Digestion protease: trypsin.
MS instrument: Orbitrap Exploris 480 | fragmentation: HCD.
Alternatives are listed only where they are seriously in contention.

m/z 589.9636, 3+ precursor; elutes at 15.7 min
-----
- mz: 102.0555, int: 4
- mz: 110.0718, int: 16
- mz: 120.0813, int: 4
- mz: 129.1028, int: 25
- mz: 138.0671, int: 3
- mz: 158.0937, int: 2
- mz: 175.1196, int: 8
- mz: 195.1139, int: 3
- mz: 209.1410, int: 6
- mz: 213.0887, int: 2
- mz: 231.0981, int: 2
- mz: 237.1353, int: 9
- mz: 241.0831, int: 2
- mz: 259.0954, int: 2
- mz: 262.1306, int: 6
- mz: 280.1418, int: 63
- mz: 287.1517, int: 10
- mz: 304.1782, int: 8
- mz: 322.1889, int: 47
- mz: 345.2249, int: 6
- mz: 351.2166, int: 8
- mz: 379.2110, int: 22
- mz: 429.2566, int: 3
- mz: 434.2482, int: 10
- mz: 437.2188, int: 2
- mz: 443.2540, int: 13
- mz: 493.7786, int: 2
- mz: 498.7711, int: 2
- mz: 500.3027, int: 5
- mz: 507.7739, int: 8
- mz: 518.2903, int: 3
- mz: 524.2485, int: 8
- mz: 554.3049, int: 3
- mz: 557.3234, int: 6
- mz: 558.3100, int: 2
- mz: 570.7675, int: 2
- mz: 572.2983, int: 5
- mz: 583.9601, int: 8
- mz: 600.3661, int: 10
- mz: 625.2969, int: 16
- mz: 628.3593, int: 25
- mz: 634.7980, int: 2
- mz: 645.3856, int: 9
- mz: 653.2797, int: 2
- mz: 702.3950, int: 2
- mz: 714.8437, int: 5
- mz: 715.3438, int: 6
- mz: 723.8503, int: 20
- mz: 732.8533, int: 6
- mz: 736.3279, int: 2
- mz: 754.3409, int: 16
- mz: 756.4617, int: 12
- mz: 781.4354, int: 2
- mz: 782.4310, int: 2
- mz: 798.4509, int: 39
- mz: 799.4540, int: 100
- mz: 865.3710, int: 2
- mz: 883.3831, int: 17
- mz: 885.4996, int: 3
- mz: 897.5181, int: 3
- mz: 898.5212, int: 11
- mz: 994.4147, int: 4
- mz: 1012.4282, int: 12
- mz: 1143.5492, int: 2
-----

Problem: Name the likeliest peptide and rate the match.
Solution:
1. FRPVGAKEEETSDFR	confident, 99%

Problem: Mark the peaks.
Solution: Imm-E = 102.06; Imm-F = 120.08; y1-NH3+ = 158.09; y1+ = 175.12; int ET-H2O = 213.09; int ET = 231.10; int EE-H2O = 241.08; int EE = 259.10; b2-NH3+ = 287.15; b2+ = 304.18; y2+ = 322.19; b8-H2O++ = 434.25; y3+ = 437.22; b8++ = 443.25; b9-H2O++ = 498.77; b4+ = 500.30; b9++ = 507.77; y4+ = 524.25; b5+ = 557.32; y9++ = 570.77; b10++ = 572.30; precursor-H2O+++ = 583.96; a6+ = 600.37; y5+ = 625.30; b6+ = 628.36; y11++ = 634.80; b13-H2O++ = 714.84; b13-NH3++ = 715.34; b13++ = 723.85; y13++ = 732.85; y6-H2O+ = 736.33; y6+ = 754.34; b7+ = 756.46; y7-H2O+ = 865.37; y7+ = 883.38; b8+ = 885.50; y8-H2O+ = 994.41; y8+ = 1012.43
Looks chimeric with: AAHVPLAGDAVR/2 at m/z 588.83, with b3+ = 280.14; y3+ = 345.22; b4+ = 379.21; y8+ = 798.45; y9+ = 897.52